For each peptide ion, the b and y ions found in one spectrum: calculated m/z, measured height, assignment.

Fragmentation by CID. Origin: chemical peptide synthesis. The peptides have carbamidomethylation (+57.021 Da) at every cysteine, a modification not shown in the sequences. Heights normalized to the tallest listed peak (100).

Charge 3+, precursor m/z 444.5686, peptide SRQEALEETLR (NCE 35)
    144.605,0.1 (y2²⁺)
    175.119,15.8 (y1)
    195.129,0.7 (y3²⁺)
    244.140,4.7 (b2)
    251.124,3.8 (b4²⁺)
    259.650,5.6 (y4²⁺)
    286.643,22.8 (b5²⁺)
    288.203,15.7 (y2)
    324.172,29.1 (y5²⁺)
    343.185,100.0 (b6²⁺)
    372.199,16.0 (b3)
    380.714,26.3 (y6²⁺)
    389.251,40.4 (y3)
    407.706,86.4 (b7²⁺)
    416.232,4.9 (y7²⁺)
    472.228,39.2 (b8²⁺)
    480.753,1.0 (y8²⁺)
    501.242,12.7 (b4)
    518.293,91.8 (y4)
    522.751,20.2 (b9²⁺)
    544.783,2.6 (y9²⁺)
    572.279,56.0 (b5)
    579.293,5.2 (b10²⁺)
    622.833,0.2 (y10²⁺)
    647.336,82.1 (y5)
    685.363,43.8 (b6)
    760.420,11.5 (y6)
    814.405,6.9 (b7)
    831.457,0.4 (y7)
    943.448,0.2 (b8)
    1044.496,0.1 (b9)

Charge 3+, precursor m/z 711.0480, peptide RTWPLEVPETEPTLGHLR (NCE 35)
    213.135,0.8 (y3²⁺)
    258.156,1.1 (b2)
    271.148,1.4 (b4²⁺)
    288.203,2.1 (y2)
    298.187,0.7 (y5²⁺)
    327.690,4.9 (b5²⁺)
    348.711,1.2 (y6²⁺)
    392.211,4.8 (b6²⁺)
    397.238,29.8 (y7²⁺)
    425.262,2.6 (y3)
    441.745,3.8 (b7²⁺)
    444.235,6.6 (b3)
    461.759,1.2 (y8²⁺)
    482.283,16.1 (y4)
    490.272,1.4 (b8²⁺)
    512.283,7.9 (y9²⁺)
    541.288,0.2 (b4)
    576.804,0.9 (y10²⁺)
    595.367,6.4 (y5)
    605.317,5.0 (b10²⁺)
    625.330,100.0 (y11²⁺)
    654.372,6.3 (b5)
    669.838,9.4 (b11²⁺)
    674.865,16.6 (y12²⁺)
    696.415,7.2 (y6)
    783.415,35.2 (b6)
    793.468,74.1 (y7)
    825.430,3.9 (b14²⁺)
    844.454,1.9 (y15²⁺)
    882.483,96.6 (b7)
    922.471,11.2 (b16²⁺)
    922.510,11.2 (y8)
    937.494,0.4 (y16²⁺)
    979.013,8.2 (b17²⁺)
    979.536,8.2 (b8)
    988.018,1.9 (y17²⁺)
    1023.558,10.1 (y9)
    1108.579,7.5 (b9)
    1152.601,3.1 (y10)
    1209.626,2.7 (b10)
    1249.654,16.8 (y11)
    1338.669,10.7 (b11)
    1348.722,0.4 (y12)
    1536.769,0.2 (b13)
    1649.853,0.2 (b14)

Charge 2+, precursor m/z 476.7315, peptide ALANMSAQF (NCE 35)
    166.086,40.1 (y1)
    185.128,0.4 (b2)
    256.166,0.9 (b3)
    294.145,44.0 (y2)
    365.182,4.0 (y3)
    370.208,0.8 (b4)
    452.214,1.5 (y4)
    501.249,0.7 (b5)
    583.254,1.1 (y5)
    588.281,1.5 (b6)
    659.318,100.0 (b7)
    697.297,0.6 (y6)
    768.334,4.2 (y7)
    787.377,57.1 (b8)
    881.419,0.2 (y8)

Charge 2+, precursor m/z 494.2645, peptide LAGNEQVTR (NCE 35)
    175.119,6.5 (y1)
    185.128,19.9 (b2)
    242.150,3.1 (b3)
    252.150,0.1 (y4²⁺)
    276.167,26.8 (y2)
    316.672,0.8 (y5²⁺)
    356.193,5.5 (b4)
    373.693,1.8 (y6²⁺)
    375.235,19.7 (y3)
    402.204,11.7 (y7²⁺)
    437.723,23.8 (y8²⁺)
    485.235,18.0 (b5)
    503.294,25.0 (y4)
    613.294,3.5 (b6)
    632.336,21.6 (y5)
    712.362,5.4 (b7)
    746.379,8.5 (y6)
    803.401,100.0 (y7)
    813.410,2.7 (b8)
    874.438,16.7 (y8)

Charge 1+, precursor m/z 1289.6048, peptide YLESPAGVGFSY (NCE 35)
    406.197,2.5 (b3)
    416.182,1.1 (y3)
    473.203,1.2 (y4)
    493.229,2.5 (b4)
    572.271,1.9 (y5)
    590.282,0.9 (b5)
    629.293,13.7 (y6)
    661.319,7.0 (b6)
    700.330,8.1 (y7)
    718.341,9.6 (b7)
    797.383,100.0 (y8)
    817.409,80.8 (b8)
    874.430,11.9 (b9)
    884.415,45.5 (y9)
    1013.457,12.7 (y10)
    1021.499,64.2 (b10)
    1108.531,46.8 (b11)
    1126.542,4.7 (y11)

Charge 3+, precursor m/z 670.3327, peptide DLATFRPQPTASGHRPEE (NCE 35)
    229.118,7.5 (b2)
    277.103,6.4 (y2)
    300.155,6.4 (b3)
    334.162,4.1 (y5²⁺)
    362.672,1.5 (y6²⁺)
    374.156,7.2 (y3)
    401.203,6.4 (b4)
    401.216,6.4 (b7²⁺)
    406.188,7.1 (y7²⁺)
    465.246,7.8 (b8²⁺)
    492.231,6.5 (y9²⁺)
    530.257,14.3 (y4)
    540.757,31.4 (y10²⁺)
    548.271,18.5 (b5)
    604.786,25.8 (y11²⁺)
    643.330,26.3 (b12²⁺)
    653.313,63.7 (y12²⁺)
    704.373,10.8 (b6)
    724.337,8.3 (y6)
    731.363,8.5 (y13²⁺)
    740.371,6.6 (b14²⁺)
    801.425,16.0 (b7)
    804.898,30.6 (y14²⁺)
    811.369,12.6 (y7)
    818.421,19.6 (b15²⁺)
    855.421,50.8 (y15²⁺)
    866.948,11.8 (b16²⁺)
    882.406,45.3 (y8)
    890.940,100.0 (y16²⁺)
    929.484,9.7 (b8)
    931.469,22.8 (b17²⁺)
    947.482,5.3 (y17²⁺)
    983.454,7.7 (y9)
    1026.537,1.6 (b9)
    1080.507,8.0 (y10)
    1127.584,3.1 (b10)
    1198.621,2.0 (b11)
    1285.654,0.3 (b12)
    1305.618,0.2 (y12)
    1342.675,0.2 (b13)

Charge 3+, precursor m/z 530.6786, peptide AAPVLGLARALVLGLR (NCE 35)
    173.116,3.4 (y3²⁺)
    175.119,1.3 (y1)
    229.658,0.4 (y4²⁺)
    240.134,0.7 (b3)
    279.192,2.2 (y5²⁺)
    288.203,4.1 (y2)
    335.734,1.7 (y6²⁺)
    339.203,2.1 (b4)
    345.224,37.5 (y3)
    371.253,1.0 (y7²⁺)
    425.269,19.7 (b9²⁺)
    449.303,4.5 (y8²⁺)
    452.287,18.1 (b5)
    458.309,26.1 (y4)
    460.787,10.5 (b10²⁺)
    484.822,14.4 (y9²⁺)
    509.308,9.0 (b6)
    517.329,50.2 (b11²⁺)
    541.364,4.1 (y10²⁺)
    557.377,30.4 (y5)
    566.864,44.0 (b12²⁺)
    569.875,43.1 (y11²⁺)
    622.392,6.7 (b7)
    623.406,78.4 (b13²⁺)
    626.417,11.0 (y12²⁺)
    651.916,9.9 (b14²⁺)
    675.951,6.4 (y13²⁺)
    693.429,3.0 (b8)
    708.458,3.0 (b15²⁺)
    724.477,100.0 (y14²⁺)
    741.498,8.7 (y7)
    759.996,0.8 (y15²⁺)
    849.531,1.0 (b9)
    897.599,0.2 (y8)
    920.568,7.9 (b10)
    968.636,0.1 (y9)
    1033.652,3.2 (b11)
    1132.720,0.7 (b12)
    1251.826,0.1 (y12)

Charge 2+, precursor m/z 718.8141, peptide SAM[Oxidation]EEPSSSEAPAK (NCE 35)
    218.150,0.3 (y2)
    306.112,2.8 (b3)
    315.203,14.8 (y3)
    345.177,0.1 (y7²⁺)
    386.240,6.3 (y4)
    435.154,5.5 (b4)
    437.219,0.5 (y9²⁺)
    515.282,2.0 (y5)
    564.197,38.8 (b5)
    566.262,0.2 (y11²⁺)
    602.314,4.8 (y6)
    639.780,37.5 (y12²⁺)
    661.250,1.4 (b6)
    675.298,1.3 (y13²⁺)
    689.346,3.3 (y7)
    748.282,1.3 (b7)
    776.378,2.9 (y8)
    835.314,2.7 (b8)
    873.431,100.0 (y9)
    922.346,1.5 (b9)
    1002.474,16.2 (y10)
    1051.388,4.6 (b10)
    1122.426,19.5 (b11)
    1131.516,14.7 (y11)
    1219.478,0.4 (b12)
    1278.552,0.5 (y12)
    1290.515,2.1 (b13)

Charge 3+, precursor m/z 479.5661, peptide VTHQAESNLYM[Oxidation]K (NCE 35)
    147.113,2.2 (y1)
    147.578,2.2 (y2²⁺)
    169.595,0.4 (b3²⁺)
    201.123,4.2 (b2)
    229.109,1.0 (y3²⁺)
    269.143,3.1 (b5²⁺)
    285.651,8.3 (y4²⁺)
    294.148,7.9 (y2)
    338.182,3.5 (b3)
    377.180,8.2 (b7²⁺)
    450.710,2.8 (y7²⁺)
    457.212,100.0 (y3)
    466.241,5.6 (b4)
    486.229,1.1 (y8²⁺)
    490.743,38.2 (b9²⁺)
    537.278,8.4 (b5)
    550.258,8.1 (y9²⁺)
    570.296,39.6 (y4)
    572.275,4.0 (b10²⁺)
    618.788,6.6 (y10²⁺)
    645.793,13.4 (b11²⁺)
    666.321,28.0 (b6)
    669.311,11.5 (y11²⁺)
    684.339,18.7 (y5)
    753.353,9.1 (b7)
    771.371,26.8 (y6)
    867.396,12.6 (b8)
    900.413,2.0 (y7)
    971.450,0.2 (y8)
    980.480,1.1 (b9)
    1099.509,0.1 (y9)
    1143.543,0.1 (b10)

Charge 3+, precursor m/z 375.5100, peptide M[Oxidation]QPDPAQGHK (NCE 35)
    147.113,2.7 (y1)
    171.100,0.6 (y3²⁺)
    235.130,3.5 (y4²⁺)
    276.101,19.2 (b2)
    284.172,1.6 (y2)
    319.174,100.0 (y6²⁺)
    341.193,8.5 (y3)
    425.214,70.8 (y8²⁺)
    469.252,10.0 (y4)
    488.181,33.7 (b4)
    489.244,9.5 (y9²⁺)
    540.289,2.2 (y5)
    585.234,5.5 (b5)
    637.342,3.5 (y6)
    656.271,1.3 (b6)
    841.351,0.2 (b8)
    849.421,0.1 (y8)

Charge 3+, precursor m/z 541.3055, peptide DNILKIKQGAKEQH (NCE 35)
    156.077,5.8 (y1)
    207.093,0.1 (y3²⁺)
    230.077,41.3 (b2)
    271.140,1.6 (y4²⁺)
    284.135,5.3 (y2)
    292.674,0.1 (b5²⁺)
    306.659,1.3 (y5²⁺)
    335.169,3.7 (y6²⁺)
    343.161,22.8 (b3)
    349.216,0.1 (b6²⁺)
    399.199,12.4 (y7²⁺)
    413.178,5.3 (y3)
    413.263,5.3 (b7²⁺)
    456.245,9.4 (b4)
    463.246,14.5 (y8²⁺)
    477.293,9.5 (b8²⁺)
    505.803,3.2 (b9²⁺)
    519.788,20.3 (y9²⁺)
    541.273,0.1 (y4)
    541.322,0.1 (b10²⁺)
    583.836,57.5 (y10²⁺)
    584.340,57.5 (b5)
    605.369,7.6 (b11²⁺)
    612.310,6.1 (y5)
    640.378,100.0 (y11²⁺)
    669.331,39.1 (y6)
    669.891,39.1 (b12²⁺)
    696.920,81.4 (y12²⁺)
    697.424,81.4 (b6)
    733.920,28.3 (b13²⁺)
    753.941,2.8 (y13²⁺)
    797.390,5.8 (y7)
    825.519,10.8 (b7)
    925.485,5.4 (y8)
    953.578,1.6 (b8)
    1010.599,0.2 (b9)
    1038.569,2.1 (y9)
    1081.636,1.4 (b10)
    1166.664,0.1 (y10)
    1209.731,0.2 (b11)
    1338.774,0.1 (b12)

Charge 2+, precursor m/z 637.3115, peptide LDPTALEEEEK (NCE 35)
    229.118,1.5 (b2)
    276.155,0.8 (y2)
    326.171,0.1 (b3)
    332.145,0.1 (y5²⁺)
    405.198,0.6 (y3)
    424.206,0.1 (y7²⁺)
    427.219,0.5 (b4)
    498.256,3.2 (b5)
    523.256,100.0 (y9²⁺)
    534.241,2.0 (y4)
    580.770,2.7 (y10²⁺)
    611.340,3.5 (b6)
    663.283,4.6 (y5)
    740.383,1.7 (b7)
    776.367,6.8 (y6)
    847.404,4.3 (y7)
    869.425,0.8 (b8)
    948.452,1.6 (y8)
    998.468,0.7 (b9)
    1045.505,13.4 (y9)
    1127.510,0.7 (b10)
    1160.532,0.5 (y10)